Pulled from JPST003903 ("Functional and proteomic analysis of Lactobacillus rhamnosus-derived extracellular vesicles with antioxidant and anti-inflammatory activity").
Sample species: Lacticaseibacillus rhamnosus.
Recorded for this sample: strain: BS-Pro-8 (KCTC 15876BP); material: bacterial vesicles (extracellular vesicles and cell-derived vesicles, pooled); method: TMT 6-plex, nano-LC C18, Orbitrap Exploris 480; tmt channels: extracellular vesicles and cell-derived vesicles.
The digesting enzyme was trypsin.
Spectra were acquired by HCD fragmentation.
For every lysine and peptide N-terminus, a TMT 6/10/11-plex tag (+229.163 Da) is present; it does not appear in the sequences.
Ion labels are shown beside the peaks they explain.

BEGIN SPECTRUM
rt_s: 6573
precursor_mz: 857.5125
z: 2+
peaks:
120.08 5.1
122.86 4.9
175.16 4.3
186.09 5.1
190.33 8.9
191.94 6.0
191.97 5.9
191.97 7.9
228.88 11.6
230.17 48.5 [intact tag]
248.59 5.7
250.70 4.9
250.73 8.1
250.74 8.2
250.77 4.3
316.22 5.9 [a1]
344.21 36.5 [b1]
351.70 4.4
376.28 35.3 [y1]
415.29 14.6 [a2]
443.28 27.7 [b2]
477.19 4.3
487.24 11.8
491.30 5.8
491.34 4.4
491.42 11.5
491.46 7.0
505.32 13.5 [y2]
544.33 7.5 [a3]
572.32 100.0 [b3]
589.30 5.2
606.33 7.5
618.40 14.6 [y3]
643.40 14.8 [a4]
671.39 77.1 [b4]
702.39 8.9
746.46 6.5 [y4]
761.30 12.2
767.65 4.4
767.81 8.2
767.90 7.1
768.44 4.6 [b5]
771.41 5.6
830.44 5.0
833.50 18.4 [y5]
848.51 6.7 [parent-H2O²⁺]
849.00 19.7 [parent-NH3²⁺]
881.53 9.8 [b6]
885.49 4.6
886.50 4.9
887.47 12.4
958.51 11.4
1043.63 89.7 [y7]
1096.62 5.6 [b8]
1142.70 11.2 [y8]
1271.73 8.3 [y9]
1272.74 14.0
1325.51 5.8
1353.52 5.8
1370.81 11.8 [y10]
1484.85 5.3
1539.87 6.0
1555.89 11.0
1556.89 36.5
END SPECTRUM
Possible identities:
* NVEVPISQLEK 0.99
PTMs: only the fixed ones
Theoretical neutral mass: 1713.0078 Da
Error: +1.5 ppm
Explained intensity: 65%
Bond coverage: 10 of 10
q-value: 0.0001
Protein's organism: Lacticaseibacillus rhamnosus